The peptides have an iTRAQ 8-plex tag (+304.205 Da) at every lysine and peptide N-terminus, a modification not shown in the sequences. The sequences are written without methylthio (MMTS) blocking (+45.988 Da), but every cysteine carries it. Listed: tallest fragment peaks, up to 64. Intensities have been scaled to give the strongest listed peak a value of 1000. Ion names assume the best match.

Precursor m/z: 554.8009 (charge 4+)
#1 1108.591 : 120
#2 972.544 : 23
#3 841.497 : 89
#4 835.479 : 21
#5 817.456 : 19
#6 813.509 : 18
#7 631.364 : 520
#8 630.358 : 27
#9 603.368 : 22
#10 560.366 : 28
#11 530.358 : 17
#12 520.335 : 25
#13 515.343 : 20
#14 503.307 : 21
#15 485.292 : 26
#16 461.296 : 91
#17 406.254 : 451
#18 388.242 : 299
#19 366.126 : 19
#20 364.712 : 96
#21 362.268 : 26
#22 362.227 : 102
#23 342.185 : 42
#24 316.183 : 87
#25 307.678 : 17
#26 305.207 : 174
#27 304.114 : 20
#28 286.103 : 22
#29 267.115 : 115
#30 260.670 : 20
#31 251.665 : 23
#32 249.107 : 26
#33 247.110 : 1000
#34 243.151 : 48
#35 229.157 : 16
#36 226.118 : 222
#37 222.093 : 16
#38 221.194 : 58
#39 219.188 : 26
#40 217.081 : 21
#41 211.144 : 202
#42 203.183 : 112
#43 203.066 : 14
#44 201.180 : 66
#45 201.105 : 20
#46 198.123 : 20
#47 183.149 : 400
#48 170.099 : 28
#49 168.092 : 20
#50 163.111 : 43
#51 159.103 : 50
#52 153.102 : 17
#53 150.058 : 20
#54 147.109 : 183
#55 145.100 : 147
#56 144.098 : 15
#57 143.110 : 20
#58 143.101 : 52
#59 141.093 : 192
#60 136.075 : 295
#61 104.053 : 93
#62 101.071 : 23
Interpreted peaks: y(2) = 247.110 | b(3) = 631.364 | b(1) = 406.254 | int PI-CO = 183.149 | immonium Y = 136.075 | int PQ = 226.118 | int PI = 211.144 | cleaved tag = 305.207 | precursor^2+ = 1108.591 | immonium M = 104.053 | b(5) = 841.497 | b(2)-H2O = 485.292 | b(6) = 972.544 | immonium Q = 101.071 | a(3) = 603.368 | b(2) = 503.307 | int DT = 217.081 | int PQ-CO = 198.123 | y(1) = 150.058 | int YSD = 366.126 | a(5) = 813.509 | int KP = 530.358
Candidate: TPQPIMYSDTVKPM, 99%
PTMs: only the fixed ones | Calculated monoisotopic mass: 2215.1842 Da | Share of listed intensity explained: 63% | Backbone bonds with an ion: 7 of 13 | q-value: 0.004 | Cleavage: one end was not made by the enzyme | Order not fixed by the main ion series: P4-I5, Y7-K12

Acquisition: The specimen is from Trichinella pseudospiralis. ES proteins digested enzymatically, labelled with iTRAQ (113/117 USA, 114/118 AUS, 115/119 RUS), pooled and fractionated; LC-MS/MS on Q Exactive. Sample details: material: excretory-secretory products of muscle larvae; time: muscle larva stage; isolates mixed: USA, Australia, Russia (2 channels each). The proteins were cleaved with trypsin. Instrument used: Q Exactive.